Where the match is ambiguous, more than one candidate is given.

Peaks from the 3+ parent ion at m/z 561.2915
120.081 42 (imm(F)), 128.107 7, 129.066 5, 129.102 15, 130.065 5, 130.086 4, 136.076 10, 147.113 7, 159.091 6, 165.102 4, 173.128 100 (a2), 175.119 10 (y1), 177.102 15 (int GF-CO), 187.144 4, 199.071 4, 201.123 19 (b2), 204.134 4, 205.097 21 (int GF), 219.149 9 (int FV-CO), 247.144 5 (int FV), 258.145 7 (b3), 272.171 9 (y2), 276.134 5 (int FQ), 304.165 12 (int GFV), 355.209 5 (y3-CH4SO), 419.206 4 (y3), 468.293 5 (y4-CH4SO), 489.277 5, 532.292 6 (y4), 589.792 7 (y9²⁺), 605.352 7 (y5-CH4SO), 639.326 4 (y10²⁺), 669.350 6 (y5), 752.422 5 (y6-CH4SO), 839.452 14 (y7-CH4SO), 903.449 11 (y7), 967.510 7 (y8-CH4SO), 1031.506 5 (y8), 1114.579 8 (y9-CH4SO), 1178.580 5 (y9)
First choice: SIGFVFQSFHLM(+15.99)PR - high
Monoisotopic mass: 1680.8446 Da
Mass error: +4.8 ppm
Explained intensity: 81%
Cleavages seen: 11 of 13
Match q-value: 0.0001
Protein's organism: Roseburia intestinalis

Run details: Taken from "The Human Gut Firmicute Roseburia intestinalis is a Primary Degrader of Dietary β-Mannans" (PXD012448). The specimen is from Roseburia intestinalis L1-82. The study asks how the gut Firmicute Roseburia intestinalis degrades dietary β-mannans. Cultures grown on YCFA with glucose or acetylated galactoglucomannan (AcGGM) as sole carbon source were compared by label-free proteomics of gel-fractionated proteins. Experimental condition: strain: L1-82; genome: PRJNA30005; medium: YCFA with 0.5% glucose; time: mid-exponential phase. The enzyme used for digestion was trypsin. Peptides were fragmented with HCD and the spectra were recorded on Q Exactive.